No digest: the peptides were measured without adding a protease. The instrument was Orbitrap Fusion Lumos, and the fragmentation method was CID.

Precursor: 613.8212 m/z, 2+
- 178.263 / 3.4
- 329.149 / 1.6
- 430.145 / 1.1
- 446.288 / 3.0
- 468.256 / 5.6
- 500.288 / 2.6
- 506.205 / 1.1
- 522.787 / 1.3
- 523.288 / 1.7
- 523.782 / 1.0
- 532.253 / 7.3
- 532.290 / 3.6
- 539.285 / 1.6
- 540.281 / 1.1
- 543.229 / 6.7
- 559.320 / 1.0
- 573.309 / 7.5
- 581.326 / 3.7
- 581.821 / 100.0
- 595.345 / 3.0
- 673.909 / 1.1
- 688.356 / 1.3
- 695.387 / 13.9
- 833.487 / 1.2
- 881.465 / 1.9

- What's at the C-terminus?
  Residue: tyrosine (Y).

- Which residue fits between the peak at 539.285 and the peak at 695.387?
  The gap comes to 156.102. The residue that fits is arginine (R), residue mass 156.101.

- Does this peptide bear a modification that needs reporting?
  Yes, namely oxidation on M3.

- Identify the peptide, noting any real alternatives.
  RLM(+15.99)DRPIFY
Estimated probability: 99%

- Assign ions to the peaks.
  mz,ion
329.149,y2
468.256,b4-CH4SO
523.288,b8²⁺
532.253,b4
539.285,y4
581.821,precursor-CH4SO²⁺
688.356,b5
695.387,y5
881.465,b7-NH3